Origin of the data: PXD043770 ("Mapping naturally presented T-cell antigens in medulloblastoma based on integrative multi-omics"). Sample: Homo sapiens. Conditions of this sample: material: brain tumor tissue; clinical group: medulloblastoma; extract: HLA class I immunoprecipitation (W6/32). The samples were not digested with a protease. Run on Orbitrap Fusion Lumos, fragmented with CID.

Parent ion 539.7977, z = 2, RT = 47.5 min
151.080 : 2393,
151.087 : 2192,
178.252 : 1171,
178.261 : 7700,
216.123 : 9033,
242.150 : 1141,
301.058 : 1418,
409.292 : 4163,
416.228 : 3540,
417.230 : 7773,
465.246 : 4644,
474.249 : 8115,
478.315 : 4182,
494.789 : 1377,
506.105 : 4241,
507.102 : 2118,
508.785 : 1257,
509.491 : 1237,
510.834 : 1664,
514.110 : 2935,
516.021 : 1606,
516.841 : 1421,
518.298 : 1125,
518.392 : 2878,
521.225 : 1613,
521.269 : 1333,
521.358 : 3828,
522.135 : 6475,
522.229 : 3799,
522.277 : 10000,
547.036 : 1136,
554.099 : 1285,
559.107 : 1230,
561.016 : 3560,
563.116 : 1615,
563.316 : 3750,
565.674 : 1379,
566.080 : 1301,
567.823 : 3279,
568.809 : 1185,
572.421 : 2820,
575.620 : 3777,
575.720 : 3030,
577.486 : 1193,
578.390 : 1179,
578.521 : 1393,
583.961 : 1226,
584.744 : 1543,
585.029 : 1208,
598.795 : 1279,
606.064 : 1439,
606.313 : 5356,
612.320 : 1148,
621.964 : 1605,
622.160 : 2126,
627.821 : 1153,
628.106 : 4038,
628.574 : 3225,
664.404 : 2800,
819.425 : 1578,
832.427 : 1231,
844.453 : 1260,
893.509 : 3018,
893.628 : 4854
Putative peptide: GQTQYKLQL
Confidence: fairly high
Mods: none | Chemical formula: C48H79N13O15 | Error: -0.9 ppm | Explained intensity: 12% | From protein: Trafficking protein particle complex subunit 8 (TRAPPC8, Q9Y2L5) | Location: 1372-1380 | Protein's organism: Homo sapiens | Observed mass: 1077.581 Da
Fragment annotation: b8^2+ = 474.249 | b8-H2O^2+ = 465.246 | y7 = 893.509 | y5 = 664.404 | b7 = 819.425 | y2-H2O = 242.150